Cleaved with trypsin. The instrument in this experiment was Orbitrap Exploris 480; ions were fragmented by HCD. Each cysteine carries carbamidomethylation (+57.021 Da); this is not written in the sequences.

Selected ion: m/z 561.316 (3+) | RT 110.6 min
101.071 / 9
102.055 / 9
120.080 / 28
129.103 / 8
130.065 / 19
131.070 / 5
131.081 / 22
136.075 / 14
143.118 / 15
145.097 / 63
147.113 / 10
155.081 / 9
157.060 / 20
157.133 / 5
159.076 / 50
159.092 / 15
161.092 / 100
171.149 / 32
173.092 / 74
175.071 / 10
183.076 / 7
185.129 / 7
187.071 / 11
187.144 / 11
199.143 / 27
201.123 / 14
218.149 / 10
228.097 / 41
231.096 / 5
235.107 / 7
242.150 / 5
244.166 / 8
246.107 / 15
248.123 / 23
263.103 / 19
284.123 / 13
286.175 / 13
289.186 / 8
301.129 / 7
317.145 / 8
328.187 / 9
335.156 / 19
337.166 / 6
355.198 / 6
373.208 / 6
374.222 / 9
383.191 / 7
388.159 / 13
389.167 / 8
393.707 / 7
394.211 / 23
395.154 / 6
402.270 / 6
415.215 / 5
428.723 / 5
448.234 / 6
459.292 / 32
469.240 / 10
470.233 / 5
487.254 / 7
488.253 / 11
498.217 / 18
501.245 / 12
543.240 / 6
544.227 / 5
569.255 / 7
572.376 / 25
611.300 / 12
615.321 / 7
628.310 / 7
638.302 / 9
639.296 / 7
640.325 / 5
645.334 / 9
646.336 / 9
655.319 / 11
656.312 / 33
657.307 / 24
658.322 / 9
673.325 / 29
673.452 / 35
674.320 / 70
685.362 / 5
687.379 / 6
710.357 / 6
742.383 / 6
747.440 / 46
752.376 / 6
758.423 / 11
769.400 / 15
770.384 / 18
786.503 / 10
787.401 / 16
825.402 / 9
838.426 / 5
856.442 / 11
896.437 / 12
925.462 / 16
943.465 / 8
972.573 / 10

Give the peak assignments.
y1: 147.11
y2: 218.15
y3: 289.19
y3++: 145.10
y4: 402.27
y5: 459.29
y6: 572.38
y8: 786.50
y10: 972.57
b2: 199.14
b3: 328.19
b6: 611.30
b8: 825.40
b9: 896.44
y1-H2O: 129.10
y2-NH3: 201.12
a2: 171.15
immonium E: 102.06

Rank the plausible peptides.
VVEPGEVDALTLGLAAK 99%
Apparently also in the isolation window: TALSNWISSAA (2+, m/z 560.78): y2 161.09, b2 173.09, y3 248.12, b3 286.18, y4 335.16, b4 373.21, b5 487.25, b6 673.33